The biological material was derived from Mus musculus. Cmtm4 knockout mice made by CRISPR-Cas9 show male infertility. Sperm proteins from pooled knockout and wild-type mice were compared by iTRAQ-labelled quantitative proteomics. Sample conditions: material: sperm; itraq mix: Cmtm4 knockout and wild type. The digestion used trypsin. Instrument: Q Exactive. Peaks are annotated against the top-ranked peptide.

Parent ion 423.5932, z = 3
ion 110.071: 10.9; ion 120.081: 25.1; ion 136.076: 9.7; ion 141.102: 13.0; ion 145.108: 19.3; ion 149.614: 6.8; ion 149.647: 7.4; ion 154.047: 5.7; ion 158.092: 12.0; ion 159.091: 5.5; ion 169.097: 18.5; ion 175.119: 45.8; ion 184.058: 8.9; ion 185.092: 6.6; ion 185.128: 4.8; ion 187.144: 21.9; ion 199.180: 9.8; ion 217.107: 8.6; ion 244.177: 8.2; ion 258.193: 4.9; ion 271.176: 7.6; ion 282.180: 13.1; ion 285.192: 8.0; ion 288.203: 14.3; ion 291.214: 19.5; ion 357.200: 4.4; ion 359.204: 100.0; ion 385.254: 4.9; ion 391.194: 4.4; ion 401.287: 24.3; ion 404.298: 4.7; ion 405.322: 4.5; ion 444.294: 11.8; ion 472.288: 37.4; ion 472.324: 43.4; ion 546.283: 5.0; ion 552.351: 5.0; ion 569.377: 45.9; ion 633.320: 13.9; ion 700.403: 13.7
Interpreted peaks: 175.119 y1 +R | 288.203 y2 +L | 401.287 y3 +L | 472.324 y4 +A | 569.377 y5 +P | 285.192 y5++ | 244.177 b1 +[iTRAQ4plex]-V | 359.204 b2 +D | 472.288 b3 +I | 700.403 b5 +LD | 158.092 y1-NH3 | 271.176 y2-NH3 | 552.351 y5-NH3 | 444.294 a3 | 141.102 int. PA-CO | 169.097 int. PA | 185.128 int. AL | 282.180 int. PAL | 145.108 intact tag
Likeliest peptide: [iTRAQ4plex]-VDILDPALLR - confident, 99%
Calculated mass: 1267.7622 Da
Intensity explained: 70%
Bonds covered: 8 of 9
Order not fixed by the main ion series: L4-D5